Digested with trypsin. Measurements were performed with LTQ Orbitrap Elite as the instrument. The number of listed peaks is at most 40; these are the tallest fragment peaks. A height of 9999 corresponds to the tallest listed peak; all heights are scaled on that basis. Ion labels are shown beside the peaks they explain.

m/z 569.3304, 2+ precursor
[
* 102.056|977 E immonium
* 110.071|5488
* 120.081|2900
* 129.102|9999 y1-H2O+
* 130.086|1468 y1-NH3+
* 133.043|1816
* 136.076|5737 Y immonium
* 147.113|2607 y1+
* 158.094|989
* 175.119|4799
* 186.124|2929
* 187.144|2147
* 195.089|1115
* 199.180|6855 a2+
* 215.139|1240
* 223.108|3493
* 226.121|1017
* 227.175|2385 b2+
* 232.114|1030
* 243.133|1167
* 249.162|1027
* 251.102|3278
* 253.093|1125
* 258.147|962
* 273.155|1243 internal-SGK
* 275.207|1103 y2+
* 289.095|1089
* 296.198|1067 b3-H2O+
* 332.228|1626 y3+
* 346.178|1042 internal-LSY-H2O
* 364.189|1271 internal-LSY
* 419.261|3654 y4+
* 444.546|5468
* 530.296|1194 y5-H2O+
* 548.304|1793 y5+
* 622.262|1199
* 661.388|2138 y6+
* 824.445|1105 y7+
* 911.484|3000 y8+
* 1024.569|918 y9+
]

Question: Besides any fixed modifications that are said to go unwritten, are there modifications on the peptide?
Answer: Nope.

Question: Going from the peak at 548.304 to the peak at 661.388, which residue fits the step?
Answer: The gap equals 113.084 and corresponds to leucine or isoleucine (L/I), which has a residue mass of 113.084.

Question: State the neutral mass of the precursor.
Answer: Using (m/z − 1.00728) × 2, the mass is 1136.646 Da.

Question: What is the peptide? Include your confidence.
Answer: ILSYIESGKK, 0.99

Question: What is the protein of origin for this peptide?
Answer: Retinal dehydrogenase 1 (CLF_103566, G7Y9X9, Clonorchis sinensis), residues 341 to 350.